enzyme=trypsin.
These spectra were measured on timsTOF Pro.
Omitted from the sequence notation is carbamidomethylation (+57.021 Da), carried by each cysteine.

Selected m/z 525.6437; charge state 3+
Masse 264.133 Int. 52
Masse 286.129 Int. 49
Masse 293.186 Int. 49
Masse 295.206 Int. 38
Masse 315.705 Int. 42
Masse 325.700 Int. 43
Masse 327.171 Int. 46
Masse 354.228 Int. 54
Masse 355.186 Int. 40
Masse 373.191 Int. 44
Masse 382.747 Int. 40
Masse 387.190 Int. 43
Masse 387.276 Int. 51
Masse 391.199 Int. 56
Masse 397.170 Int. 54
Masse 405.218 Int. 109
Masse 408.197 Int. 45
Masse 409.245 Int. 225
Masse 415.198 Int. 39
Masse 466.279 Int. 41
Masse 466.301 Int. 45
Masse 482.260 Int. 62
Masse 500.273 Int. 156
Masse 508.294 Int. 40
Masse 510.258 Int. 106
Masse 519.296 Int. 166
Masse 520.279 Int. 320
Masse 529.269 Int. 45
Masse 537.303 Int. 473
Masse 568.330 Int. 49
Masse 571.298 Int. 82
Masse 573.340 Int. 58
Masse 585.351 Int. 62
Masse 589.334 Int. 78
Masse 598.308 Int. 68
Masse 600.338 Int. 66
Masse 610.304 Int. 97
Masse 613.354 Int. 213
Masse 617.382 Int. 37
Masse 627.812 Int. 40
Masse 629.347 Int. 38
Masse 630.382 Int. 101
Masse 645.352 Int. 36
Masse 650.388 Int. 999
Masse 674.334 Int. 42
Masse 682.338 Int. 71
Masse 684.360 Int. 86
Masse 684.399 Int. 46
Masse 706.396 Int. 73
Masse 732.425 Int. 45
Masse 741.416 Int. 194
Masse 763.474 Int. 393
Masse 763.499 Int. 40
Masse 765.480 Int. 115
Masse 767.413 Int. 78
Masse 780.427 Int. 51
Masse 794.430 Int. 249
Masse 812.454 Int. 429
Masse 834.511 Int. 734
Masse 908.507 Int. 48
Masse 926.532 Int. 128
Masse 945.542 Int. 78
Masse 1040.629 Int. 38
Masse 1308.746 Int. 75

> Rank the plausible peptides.
LKEELQALIQYVK, probability 99%

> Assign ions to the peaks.
325.700 y5²⁺ | 387.190 KEE internal | 391.199 QYV internal | 409.245 y3 | 482.260 b4-H2O | 500.273 b4 | 519.296 y4-H2O | 520.279 y4-NH3 | 537.303 y4 | 613.354 b5 | 650.388 y5 | 706.396 b12-NH3²⁺ | 741.416 b6 | 763.474 y6 | 812.454 b7 | 834.511 y7 | 908.507 b8-NH3 | 945.542 y8-NH3

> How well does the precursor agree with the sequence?
The computed m/z is 525.6433; the error is therefore +0.8 ppm.

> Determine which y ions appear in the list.
y3, y4, y5, y6 and y7.

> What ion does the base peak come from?
You are looking at y5 at m/z 650.388, which corresponds to the last 5 residues (IQYVK), charge 1+.